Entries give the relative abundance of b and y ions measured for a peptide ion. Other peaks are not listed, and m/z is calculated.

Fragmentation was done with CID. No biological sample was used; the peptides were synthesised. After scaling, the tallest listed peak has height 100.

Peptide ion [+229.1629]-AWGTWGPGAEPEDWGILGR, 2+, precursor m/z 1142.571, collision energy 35
m_z=1983.935 intensity=6 annotation=y18
m_z=1939.918 intensity=2 annotation=b16
m_z=1826.834 intensity=1 annotation=b15
m_z=1797.855 intensity=8 annotation=y17
m_z=1769.812 intensity=2 annotation=b14
m_z=1740.834 intensity=1 annotation=y16
m_z=1639.786 intensity=10 annotation=y15
m_z=1583.733 intensity=42 annotation=b13
m_z=1468.706 intensity=7 annotation=b12
m_z=1453.707 intensity=33 annotation=y14
m_z=1396.686 intensity=26 annotation=y13
m_z=1299.633 intensity=7 annotation=y12
m_z=1242.611 intensity=33 annotation=y11
m_z=1171.574 intensity=7 annotation=y10
m_z=1113.568 intensity=14 annotation=b9
m_z=1042.532 intensity=69 annotation=y9
m_z=992.471 intensity=1 annotation=y18^2
m_z=985.509 intensity=1 annotation=b7
m_z=888.457 intensity=21 annotation=b6
m_z=831.435 intensity=17 annotation=b5
m_z=820.397 intensity=5 annotation=y15^2
m_z=816.436 intensity=12 annotation=y7
m_z=701.409 intensity=100 annotation=y6
m_z=698.846 intensity=2 annotation=y13^2
m_z=645.356 intensity=19 annotation=b4
m_z=621.809 intensity=1 annotation=y11^2
m_z=544.308 intensity=6 annotation=b3
m_z=515.330 intensity=5 annotation=y5
m_z=487.287 intensity=9 annotation=b2
m_z=345.224 intensity=2 annotation=y3

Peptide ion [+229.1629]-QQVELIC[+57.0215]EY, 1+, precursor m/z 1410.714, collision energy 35
m_z=1229.640 intensity=54 annotation=b8
m_z=1100.597 intensity=28 annotation=b7
m_z=940.567 intensity=100 annotation=b6
m_z=827.482 intensity=90 annotation=b5
m_z=826.365 intensity=3 annotation=y6
m_z=714.398 intensity=70 annotation=b4
m_z=697.323 intensity=2 annotation=y5
m_z=585.356 intensity=21 annotation=b3
m_z=486.287 intensity=17 annotation=b2

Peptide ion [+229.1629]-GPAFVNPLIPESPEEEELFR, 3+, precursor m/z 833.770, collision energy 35
m_z=1474.706 intensity=1 annotation=y12
m_z=1364.778 intensity=1 annotation=b11
m_z=1361.622 intensity=53 annotation=y11
m_z=1138.682 intensity=41 annotation=b9
m_z=1135.527 intensity=5 annotation=y9
m_z=1048.495 intensity=9 annotation=y8
m_z=1025.598 intensity=12 annotation=b8
m_z=949.481 intensity=1 annotation=y16^2
m_z=815.461 intensity=38 annotation=b6
m_z=737.857 intensity=8 annotation=y12^2
m_z=701.418 intensity=7 annotation=b5
m_z=681.315 intensity=100 annotation=y11^2
m_z=602.350 intensity=9 annotation=b4
m_z=568.267 intensity=3 annotation=y9^2
m_z=524.751 intensity=1 annotation=y8^2
m_z=455.282 intensity=2 annotation=b3

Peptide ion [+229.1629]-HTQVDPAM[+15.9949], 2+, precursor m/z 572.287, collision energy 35
m_z=978.521 intensity=23 annotation=b7
m_z=907.484 intensity=4 annotation=b6
m_z=810.431 intensity=100 annotation=b5
m_z=777.345 intensity=4 annotation=y7
m_z=695.404 intensity=23 annotation=b4
m_z=596.335 intensity=7 annotation=b3
m_z=548.238 intensity=14 annotation=y5
m_z=489.764 intensity=58 annotation=b7^2
m_z=468.277 intensity=4 annotation=b2
m_z=454.245 intensity=19 annotation=b6^2
m_z=449.170 intensity=19 annotation=y4
m_z=405.719 intensity=9 annotation=b5^2
m_z=367.229 intensity=4 annotation=b1
m_z=334.143 intensity=54 annotation=y3
m_z=237.090 intensity=7 annotation=y2
m_z=166.053 intensity=7 annotation=y1

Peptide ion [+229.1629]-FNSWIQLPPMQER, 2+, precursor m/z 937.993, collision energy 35
m_z=1700.867 intensity=4 annotation=b12
m_z=1498.747 intensity=9 annotation=y12
m_z=1384.704 intensity=9 annotation=y11
m_z=1297.672 intensity=7 annotation=y10
m_z=1215.672 intensity=1 annotation=b8
m_z=1118.620 intensity=59 annotation=b7
m_z=1111.593 intensity=17 annotation=y9
m_z=1005.536 intensity=51 annotation=b6
m_z=998.509 intensity=18 annotation=y8
m_z=877.477 intensity=23 annotation=b5
m_z=870.450 intensity=16 annotation=y7
m_z=764.393 intensity=19 annotation=b4
m_z=757.366 intensity=100 annotation=y6
m_z=660.313 intensity=7 annotation=y5
m_z=578.314 intensity=9 annotation=b3
m_z=563.261 intensity=1 annotation=y4
m_z=491.282 intensity=7 annotation=b2
m_z=432.220 intensity=2 annotation=y3
m_z=377.239 intensity=4 annotation=b1